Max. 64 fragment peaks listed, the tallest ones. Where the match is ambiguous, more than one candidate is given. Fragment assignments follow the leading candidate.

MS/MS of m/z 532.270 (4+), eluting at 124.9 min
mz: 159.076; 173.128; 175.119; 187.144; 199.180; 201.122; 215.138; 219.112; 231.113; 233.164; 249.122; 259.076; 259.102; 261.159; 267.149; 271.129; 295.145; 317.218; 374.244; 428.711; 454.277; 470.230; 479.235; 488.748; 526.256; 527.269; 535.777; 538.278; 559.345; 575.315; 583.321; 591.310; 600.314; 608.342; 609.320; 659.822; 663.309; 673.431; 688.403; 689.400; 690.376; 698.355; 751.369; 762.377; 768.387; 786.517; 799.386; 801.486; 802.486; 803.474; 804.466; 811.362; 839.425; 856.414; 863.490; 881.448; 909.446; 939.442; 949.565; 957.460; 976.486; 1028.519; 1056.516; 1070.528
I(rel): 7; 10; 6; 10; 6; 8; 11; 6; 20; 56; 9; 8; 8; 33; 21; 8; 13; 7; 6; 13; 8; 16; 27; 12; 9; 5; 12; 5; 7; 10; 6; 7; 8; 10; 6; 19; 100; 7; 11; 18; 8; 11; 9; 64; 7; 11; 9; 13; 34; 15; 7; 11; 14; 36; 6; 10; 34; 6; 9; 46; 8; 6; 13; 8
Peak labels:
ion	m/z
y3	317.218
y4	454.277
y5	583.321
y8	856.414
y8^2+	428.711
y9	957.460
y9^2+	479.235
y10^2+	535.777
b5	663.309
b6	762.377
b7	909.446
b8	1056.516
y9-H2O^2+	470.230
y10-NH3^2+	527.269
a7	881.448
a8	1028.519
internal-TG	159.076
internal-LT-CO	187.144
internal-LT	215.138
internal-FF-CO	267.149
internal-FF	295.145
What it could be:
* LRDYDVFFLTGTDEHGLK, confident
Explained intensity: 48%
Backbone bonds with an ion: 9 of 17
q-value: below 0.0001
Measured neutral mass: 2125.051 Da
Order taken from the database: L1-D5, G11-D13, G16-K18
Likely co-fragmented peptide: IFLLETGLR (2+, m/z 531.32): y1 175.119, b2 261.159, b3 374.244, y5 575.315, y6 688.403, y7 801.486

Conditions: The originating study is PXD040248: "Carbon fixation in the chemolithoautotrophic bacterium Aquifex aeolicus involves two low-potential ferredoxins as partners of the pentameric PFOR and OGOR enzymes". This one is from Aquifex aeolicus. Experimental condition: strain: VF5; material: cells; medium: SME mineral medium with thiosulfate under H2/CO2; time: late exponential phase; extract: total protein extract (5% SDS), S-Trap digestion. Proteolysis: trypsin. Spectra were acquired by HCD fragmentation; the instrument was Q Exactive.